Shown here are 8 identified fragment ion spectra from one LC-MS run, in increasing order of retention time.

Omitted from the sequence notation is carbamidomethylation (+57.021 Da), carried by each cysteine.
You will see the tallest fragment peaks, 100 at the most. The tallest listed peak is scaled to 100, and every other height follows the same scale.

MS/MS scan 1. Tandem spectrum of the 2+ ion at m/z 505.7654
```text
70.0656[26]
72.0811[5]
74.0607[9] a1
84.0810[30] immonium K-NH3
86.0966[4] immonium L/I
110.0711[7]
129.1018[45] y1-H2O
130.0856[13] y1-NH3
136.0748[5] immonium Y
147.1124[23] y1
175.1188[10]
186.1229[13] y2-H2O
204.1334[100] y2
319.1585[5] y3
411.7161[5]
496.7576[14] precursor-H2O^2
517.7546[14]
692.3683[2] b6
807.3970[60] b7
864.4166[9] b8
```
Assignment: TRTLGYDGK (high)
Chemical formula: C43H71N13O15
Bonds covered: 3 of 8

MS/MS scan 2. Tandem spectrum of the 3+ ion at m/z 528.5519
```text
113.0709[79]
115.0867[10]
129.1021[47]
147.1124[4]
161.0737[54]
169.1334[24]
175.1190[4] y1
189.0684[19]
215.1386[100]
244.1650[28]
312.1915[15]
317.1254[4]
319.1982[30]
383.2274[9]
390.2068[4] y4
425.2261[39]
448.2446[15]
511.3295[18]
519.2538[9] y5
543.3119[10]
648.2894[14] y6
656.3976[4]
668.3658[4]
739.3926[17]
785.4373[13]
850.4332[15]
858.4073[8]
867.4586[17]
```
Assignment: QCSIGCTEEEASGR (high)
Chemical formula: C59H98N20O27S2
Bonds covered: 4 of 13

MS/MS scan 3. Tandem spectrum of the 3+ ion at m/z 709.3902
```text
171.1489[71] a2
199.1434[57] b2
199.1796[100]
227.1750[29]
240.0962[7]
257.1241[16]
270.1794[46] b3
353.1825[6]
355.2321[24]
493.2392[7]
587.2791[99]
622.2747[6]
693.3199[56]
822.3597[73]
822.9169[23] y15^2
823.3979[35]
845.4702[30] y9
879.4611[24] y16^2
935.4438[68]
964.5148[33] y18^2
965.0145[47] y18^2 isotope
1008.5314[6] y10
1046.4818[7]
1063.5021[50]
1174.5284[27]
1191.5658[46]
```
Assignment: VVAVLHDKQQYGEGIATAVK (high)
Chemical formula: C95H156N26O29
Bonds covered: 6 of 19
Apparently also in the isolation window: IIQQLEAEQMSK (2+), giving b2 227.1750, b3 355.2321, y4 493.2392, y6 693.3199, y7 822.3597, y8 935.4438, y9 1063.5021, y10 1191.5658

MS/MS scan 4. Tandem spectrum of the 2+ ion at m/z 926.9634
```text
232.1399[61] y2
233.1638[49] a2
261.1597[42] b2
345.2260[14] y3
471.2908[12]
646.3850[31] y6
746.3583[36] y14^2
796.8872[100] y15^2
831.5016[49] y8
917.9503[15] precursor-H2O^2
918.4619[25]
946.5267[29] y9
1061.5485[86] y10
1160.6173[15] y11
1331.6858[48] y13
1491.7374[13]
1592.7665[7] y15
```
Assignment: FLTCGNVDDGKSTLIGR (very high)
Chemical formula: C78H129N23O27S
Bonds covered: 10 of 16

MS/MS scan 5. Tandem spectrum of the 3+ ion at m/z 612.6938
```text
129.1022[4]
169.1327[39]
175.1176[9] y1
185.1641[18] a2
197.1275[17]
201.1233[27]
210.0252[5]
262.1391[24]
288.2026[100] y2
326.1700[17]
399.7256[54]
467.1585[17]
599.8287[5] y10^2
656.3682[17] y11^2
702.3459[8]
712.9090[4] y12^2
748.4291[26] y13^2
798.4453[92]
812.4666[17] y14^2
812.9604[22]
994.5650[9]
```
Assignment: VLQALLSEQVPVRDIR (high)
Chemical formula: C81H142N24O24
Bonds covered: 7 of 15

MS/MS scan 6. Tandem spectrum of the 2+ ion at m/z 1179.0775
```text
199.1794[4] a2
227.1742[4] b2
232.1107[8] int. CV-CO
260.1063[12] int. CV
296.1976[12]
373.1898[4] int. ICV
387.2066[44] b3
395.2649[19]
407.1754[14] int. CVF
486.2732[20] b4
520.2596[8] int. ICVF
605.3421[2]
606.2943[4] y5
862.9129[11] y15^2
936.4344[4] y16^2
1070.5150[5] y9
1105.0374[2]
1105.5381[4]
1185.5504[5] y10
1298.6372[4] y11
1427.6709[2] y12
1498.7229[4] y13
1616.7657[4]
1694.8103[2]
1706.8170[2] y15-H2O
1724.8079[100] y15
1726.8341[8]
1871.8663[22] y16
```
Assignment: LICVFPEAEIDLSTYHEHAL (very high)
Chemical formula: C107H161N25O33S
Bonds covered: 10 of 19

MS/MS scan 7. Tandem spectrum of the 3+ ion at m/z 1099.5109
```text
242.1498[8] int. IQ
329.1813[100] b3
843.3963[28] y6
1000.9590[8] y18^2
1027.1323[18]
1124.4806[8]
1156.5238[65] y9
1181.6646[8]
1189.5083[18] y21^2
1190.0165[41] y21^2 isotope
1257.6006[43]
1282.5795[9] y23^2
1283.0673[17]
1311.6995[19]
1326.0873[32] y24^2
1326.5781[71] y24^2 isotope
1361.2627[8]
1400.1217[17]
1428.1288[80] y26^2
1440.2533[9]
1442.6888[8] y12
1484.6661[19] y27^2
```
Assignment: SIQLGFSSVMMDGSLGEDGKTPTDYEYNVR (high)
Chemical formula: C141H218N36O51S2
Bonds covered: 9 of 29

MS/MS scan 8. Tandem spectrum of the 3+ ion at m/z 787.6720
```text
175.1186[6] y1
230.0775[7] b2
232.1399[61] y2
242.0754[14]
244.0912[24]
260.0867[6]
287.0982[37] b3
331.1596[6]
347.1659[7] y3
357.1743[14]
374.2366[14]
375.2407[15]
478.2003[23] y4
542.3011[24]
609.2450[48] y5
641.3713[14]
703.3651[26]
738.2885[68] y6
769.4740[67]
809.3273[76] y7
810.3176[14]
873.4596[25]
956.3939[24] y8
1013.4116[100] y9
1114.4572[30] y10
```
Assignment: DNGVNAVEVADYTGFAEMMDGR (very high)
Chemical formula: C98H149N27O37S2
Bonds covered: 12 of 21

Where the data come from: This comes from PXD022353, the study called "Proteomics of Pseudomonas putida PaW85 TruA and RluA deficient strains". The sample was obtained from Pseudomonas putida KT2440. Cells grown in M9 glucose + casamino acids to mid-log (OD580 ~1.0); whole-cell proteome trypsin digested; label-free LC-MS/MS on Agilent 1200 nanoLC with LTQ Orbitrap XL; MaxQuant/Perseus quantification. Conditions of this sample: strain: PaW85 (KT2440 isogenic); material: whole cells; genotype: rluA deletion; medium: M9 glucose + casamino acids; time: mid-log phase. Digestion: trypsin. Instrument = LTQ Orbitrap XL.